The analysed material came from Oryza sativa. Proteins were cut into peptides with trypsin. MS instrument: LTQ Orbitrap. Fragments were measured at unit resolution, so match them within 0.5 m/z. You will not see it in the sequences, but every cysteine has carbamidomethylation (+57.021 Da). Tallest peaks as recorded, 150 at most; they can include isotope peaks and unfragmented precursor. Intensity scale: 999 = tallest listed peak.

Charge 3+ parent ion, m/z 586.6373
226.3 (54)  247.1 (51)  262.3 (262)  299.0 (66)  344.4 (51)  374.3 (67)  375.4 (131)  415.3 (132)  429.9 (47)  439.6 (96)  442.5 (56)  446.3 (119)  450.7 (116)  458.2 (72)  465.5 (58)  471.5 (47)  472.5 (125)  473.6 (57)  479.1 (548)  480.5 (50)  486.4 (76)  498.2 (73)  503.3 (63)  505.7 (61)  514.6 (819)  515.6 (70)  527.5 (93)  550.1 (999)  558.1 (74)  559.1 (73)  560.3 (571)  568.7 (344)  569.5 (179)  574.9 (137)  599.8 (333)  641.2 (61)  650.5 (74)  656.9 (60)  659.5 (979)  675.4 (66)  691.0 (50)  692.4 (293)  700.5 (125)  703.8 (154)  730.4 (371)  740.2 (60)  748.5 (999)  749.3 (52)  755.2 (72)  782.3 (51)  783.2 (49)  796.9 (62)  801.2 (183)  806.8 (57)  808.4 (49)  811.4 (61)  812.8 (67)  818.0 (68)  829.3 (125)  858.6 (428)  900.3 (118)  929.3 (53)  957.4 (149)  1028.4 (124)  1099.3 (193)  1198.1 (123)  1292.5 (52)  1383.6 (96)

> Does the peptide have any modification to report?
None to report.

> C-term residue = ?
Lysine, symbol K.

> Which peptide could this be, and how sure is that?
CAEILLEAGAAVNALDK (confidence 99%)

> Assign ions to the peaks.
262.3 y2
375.4 y3
415.3 b7(2+)
429.9 y9(2+)
446.3 y4
450.7 b8(2+)
465.5 y10(2+)
479.1 b9(2+)
505.7 b10-H2O(2+)
514.6 b10(2+)
550.1 b11(2+)
560.3 y5
599.8 b12(2+)
656.9 b13(2+)
659.5 y6
692.4 b14(2+)
700.5 b6
730.4 y7
811.4 b7-H2O
829.3 b7
858.6 y9
900.3 b8
957.4 b9
1028.4 b10
1099.3 b11
1383.6 b14

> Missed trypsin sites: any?
No site was missed.

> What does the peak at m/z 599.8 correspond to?
The peak at m/z 599.8 belongs to b12(2+), i.e. the first 12 residues (CAEILLEAGAAV), charge 2+.

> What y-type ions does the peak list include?
y2, y3, y4, y5, y6, y7, y9 and y10.